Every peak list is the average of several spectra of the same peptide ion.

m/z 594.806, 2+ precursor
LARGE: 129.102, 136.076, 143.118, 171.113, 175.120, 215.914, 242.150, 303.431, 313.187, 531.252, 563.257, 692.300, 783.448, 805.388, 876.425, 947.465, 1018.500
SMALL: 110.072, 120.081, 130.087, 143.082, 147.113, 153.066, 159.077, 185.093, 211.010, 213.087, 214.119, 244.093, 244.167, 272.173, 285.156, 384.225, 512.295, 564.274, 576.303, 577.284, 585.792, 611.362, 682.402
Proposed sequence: AVAAALE(diox)QMPR
Assignment confidence: 99%
Next best: none
Modifications: dioxidation on E7
Formula: C49H85N15O17S
Share of listed intensity explained: 53%
Cleavages seen: 7 of 10
Taxon: Escherichia coli
Peaks accounted for: 143.082 is internal AA, 143.118 is a2, 171.113 is b2, 175.120 is y1, 214.119 is internal AAA, 242.150 is b3, 272.173 is y2, 313.187 is b4, 384.225 is b5, 692.300 is y5, 805.388 is y6, 876.425 is y7, 947.465 is y8, 1018.500 is y9

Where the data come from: Species: Escherichia coli. Fragmentation: HCD.